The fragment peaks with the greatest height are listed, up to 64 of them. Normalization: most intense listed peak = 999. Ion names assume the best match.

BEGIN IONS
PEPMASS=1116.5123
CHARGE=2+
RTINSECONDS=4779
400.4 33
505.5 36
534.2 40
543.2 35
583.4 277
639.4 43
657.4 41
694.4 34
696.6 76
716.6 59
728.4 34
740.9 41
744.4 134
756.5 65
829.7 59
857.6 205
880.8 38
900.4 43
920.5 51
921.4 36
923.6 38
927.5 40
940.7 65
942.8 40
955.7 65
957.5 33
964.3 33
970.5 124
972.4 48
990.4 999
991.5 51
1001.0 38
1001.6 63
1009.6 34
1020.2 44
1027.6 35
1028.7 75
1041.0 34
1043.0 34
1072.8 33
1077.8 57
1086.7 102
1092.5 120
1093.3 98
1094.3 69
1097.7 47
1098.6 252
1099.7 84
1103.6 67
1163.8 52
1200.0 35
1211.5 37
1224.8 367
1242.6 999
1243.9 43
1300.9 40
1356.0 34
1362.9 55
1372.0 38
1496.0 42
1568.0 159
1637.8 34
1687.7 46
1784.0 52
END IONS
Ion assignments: 1242.6: b11, 990.4: y9, 1568.0: b14, 1103.6: y10, 1784.0: b16, 991.5: y9 13C, 972.4: y9-H2O, 927.5: b8
Sequence: IEGVDHEFTTIPEVSEDVTD
Chance of being right: 0.90
Alternative assignments: none
Elemental formula: C96H146N22O39; Protein: DNA-directed RNA polymerase subunit alpha (rpoA, Q1D748); Organism: Myxococcus xanthus; Neutral mass: 2231.010 Da; Cleavage: one end was not made by the enzyme

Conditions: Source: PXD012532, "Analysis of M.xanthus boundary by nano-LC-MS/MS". organism=Myxococcus xanthus DK 1622. Digestion protease: trypsin. Recorded with CID fragmentation (instrument: LTQ Orbitrap Velos). Low-resolution MS/MS; allow 0.5 m/z on fragment masses.